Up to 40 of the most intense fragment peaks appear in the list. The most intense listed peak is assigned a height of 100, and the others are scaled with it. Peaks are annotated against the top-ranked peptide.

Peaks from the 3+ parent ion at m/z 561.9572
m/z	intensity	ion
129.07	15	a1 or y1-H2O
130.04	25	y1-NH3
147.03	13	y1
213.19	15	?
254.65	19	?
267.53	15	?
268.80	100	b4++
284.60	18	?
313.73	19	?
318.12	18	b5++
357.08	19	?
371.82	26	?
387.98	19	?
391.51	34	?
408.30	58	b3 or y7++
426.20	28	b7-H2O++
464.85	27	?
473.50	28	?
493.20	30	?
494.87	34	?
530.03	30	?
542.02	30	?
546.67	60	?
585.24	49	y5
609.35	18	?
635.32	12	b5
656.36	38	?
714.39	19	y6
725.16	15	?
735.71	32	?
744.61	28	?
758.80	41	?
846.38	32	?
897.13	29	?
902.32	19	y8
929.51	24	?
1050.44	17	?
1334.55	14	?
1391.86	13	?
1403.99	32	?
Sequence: RNHQVFSTEPNNLK
Reliability: confident
Modified residues: none
Molecular formula: C72H114N24O23
Precursor mass error: +0.5 ppm
Explained intensity: 32%
Bonds covered: 6 of 13
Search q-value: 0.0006
Precursor neutral mass: 1682.850 Da
Order not shown by the fragments: R1-Q4, S7-T8, P10-L13

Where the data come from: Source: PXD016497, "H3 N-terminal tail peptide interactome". Sample source (organism): Xenopus laevis. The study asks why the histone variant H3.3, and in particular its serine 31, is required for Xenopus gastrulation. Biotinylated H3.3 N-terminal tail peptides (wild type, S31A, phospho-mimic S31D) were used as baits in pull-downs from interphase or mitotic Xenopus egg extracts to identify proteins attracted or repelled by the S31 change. The sample: material: egg extract; extract: biotinylated H3.3 N-terminal tail peptide pull-down, streptavidin beads. For digestion, trypsin was used. The measurements used Orbitrap Fusion as the mass spectrometer and HCD for fragmentation. Fragment m/z values are accurate only to about 0.5.